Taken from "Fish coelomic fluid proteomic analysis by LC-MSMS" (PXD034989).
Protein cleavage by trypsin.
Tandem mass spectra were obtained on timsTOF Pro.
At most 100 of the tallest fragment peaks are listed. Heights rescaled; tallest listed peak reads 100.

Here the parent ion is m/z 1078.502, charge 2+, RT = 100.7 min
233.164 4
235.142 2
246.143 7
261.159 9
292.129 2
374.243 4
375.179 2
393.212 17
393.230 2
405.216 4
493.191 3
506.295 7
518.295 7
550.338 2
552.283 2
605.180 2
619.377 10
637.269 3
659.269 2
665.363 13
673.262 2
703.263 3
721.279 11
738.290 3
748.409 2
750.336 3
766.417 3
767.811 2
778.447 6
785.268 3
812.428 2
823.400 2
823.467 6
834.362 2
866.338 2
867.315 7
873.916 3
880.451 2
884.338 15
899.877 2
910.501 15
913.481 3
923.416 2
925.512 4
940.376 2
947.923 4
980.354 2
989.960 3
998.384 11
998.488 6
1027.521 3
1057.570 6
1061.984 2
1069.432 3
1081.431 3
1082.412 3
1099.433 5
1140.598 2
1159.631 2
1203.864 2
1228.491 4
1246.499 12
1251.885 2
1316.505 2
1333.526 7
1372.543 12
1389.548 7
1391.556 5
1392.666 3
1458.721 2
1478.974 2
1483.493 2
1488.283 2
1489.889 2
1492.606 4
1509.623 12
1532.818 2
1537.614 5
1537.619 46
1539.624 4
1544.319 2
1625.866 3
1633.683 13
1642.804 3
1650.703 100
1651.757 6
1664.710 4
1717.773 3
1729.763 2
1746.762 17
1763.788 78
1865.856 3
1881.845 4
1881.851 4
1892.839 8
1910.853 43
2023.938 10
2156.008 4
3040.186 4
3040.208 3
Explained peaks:
246.143 → y2 +IN
393.212 → y3 +F
506.295 → y4 +L
619.377 → y5 +L
823.467 → y7 +GF
910.501 → y8 +S
1057.570 → y9 +F
493.191 → b4
721.279 → b7 +GGN
884.338 → b8 +Y
998.384 → b9 +N
1099.433 → b10 +T
1246.499 → b11 +F
1333.526 → b12 +S
1537.619 → b14 +GF
1650.703 → b15 +L
1763.788 → b16 +L
1910.853 → b17 +F
2023.938 → b18 +I
1140.598 → y10-H2O
703.263 → b7-H2O
866.338 → b8-H2O
867.315 → b8-NH3
1082.412 → b10-NH3
1228.491 → b11-H2O
1316.505 → b12-NH3
1372.543 → b13-H2O
1633.683 → b15-NH3
1746.762 → b16-NH3
1892.839 → b17-H2O
235.142 → a2
1509.623 → a14
233.164 → int(FL-CO)
261.159 → int(FL)
292.129 → int(FSG)
374.243 → int(FLL)
First choice: VYDDGGNYNTFSGFLLFIN
Confidence in the match: 99%
Mods: none
Molecular formula: C101H138N22O31
Bonds covered: 12 of 18
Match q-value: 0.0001
Measured neutral mass: 2154.989 Da
Stretches of unproven order: V1-D4, G5-N7, G13-F14